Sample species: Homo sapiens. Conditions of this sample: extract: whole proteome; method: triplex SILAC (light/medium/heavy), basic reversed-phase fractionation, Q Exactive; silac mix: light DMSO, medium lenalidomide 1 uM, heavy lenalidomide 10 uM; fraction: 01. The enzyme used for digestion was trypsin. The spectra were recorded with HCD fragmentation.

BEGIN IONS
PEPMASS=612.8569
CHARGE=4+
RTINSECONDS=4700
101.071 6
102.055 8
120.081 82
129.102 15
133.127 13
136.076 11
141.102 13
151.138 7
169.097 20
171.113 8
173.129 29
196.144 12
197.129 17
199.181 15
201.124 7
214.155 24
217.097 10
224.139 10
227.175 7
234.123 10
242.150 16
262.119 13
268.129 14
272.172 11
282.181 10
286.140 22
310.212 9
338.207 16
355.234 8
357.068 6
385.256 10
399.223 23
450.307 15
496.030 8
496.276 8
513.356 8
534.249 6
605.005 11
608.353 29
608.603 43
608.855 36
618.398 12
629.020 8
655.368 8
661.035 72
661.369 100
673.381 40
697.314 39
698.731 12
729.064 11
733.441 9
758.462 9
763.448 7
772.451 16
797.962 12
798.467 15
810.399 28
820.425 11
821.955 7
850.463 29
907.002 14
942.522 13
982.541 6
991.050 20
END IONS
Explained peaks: 272.172 y2 +PR, 385.256 y3 +L, 513.356 y4 +K, 673.381 y5 +C[+57.0215], 772.451 y6 +V, 821.955 y14++, 850.463 y15++ +G, 907.002 y16++ +L, 605.005 y16+++, 942.522 y17++ +A, 991.050 y18++ +P, 661.035 y18+++, 698.731 y19+++ +L, 242.150 b2 +QL, 355.234 b3 +I, 224.139 b2-H2O, 338.207 b3-NH3, 450.307 b4-H2O, 618.398 b6-H2O, 101.071 a1, 214.155 a2, 608.353 p-H2O++++, 608.603 p-NH3++++, 282.181 int(LPA), 102.055 imm(E), 608.855 p-NH3++++ 13C, 661.369 y18+++ 13C
Top candidate: QLILPALGSGKEELNLVC[+57.0215]KLPR [99%]
Modifications: carbamidomethylation on C18
Monoisotopic mass: 2447.3934 Da
Mass error: +2.1 ppm
Share of listed intensity explained: 52%
Bond coverage: 12 of 21
Measured neutral mass: 2447.398 Da